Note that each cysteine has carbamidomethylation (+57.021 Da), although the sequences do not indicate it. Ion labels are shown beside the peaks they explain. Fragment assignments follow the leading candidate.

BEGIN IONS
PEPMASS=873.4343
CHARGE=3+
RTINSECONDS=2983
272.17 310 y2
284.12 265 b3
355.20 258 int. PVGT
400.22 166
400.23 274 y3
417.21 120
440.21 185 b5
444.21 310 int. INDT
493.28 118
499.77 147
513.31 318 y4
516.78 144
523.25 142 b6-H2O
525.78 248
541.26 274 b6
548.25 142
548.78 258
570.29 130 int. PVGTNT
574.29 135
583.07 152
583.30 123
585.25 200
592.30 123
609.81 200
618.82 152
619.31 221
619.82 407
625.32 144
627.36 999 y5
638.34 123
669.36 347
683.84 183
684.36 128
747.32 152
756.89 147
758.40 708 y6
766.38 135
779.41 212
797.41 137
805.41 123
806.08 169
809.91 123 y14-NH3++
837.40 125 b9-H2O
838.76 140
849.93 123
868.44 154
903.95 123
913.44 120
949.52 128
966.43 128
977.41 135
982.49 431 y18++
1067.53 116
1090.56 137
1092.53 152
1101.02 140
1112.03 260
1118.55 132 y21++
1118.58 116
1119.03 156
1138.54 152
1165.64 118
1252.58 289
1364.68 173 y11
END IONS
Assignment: DAPVGTNTVGAISAINDTYMNLQPR
Match confidence: 90%
PTMs: none | Intensity explained: 40% | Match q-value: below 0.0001 | Protein match: TonB-dependent outer membrane receptor (CCNA_01034, A0A0H3C8G9) | Protein positions: 892-916 | Organism: Caulobacter vibrioides | Precursor neutral mass: 2617.281 Da | Order taken from the database: D1-P3, T8-A14, I15-Y19, P24-R25

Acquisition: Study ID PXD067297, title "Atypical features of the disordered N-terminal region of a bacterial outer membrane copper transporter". Sample organism: Caulobacter vibrioides NA1000. Digestion: trypsin. Note that the instrument was timsTOF Pro.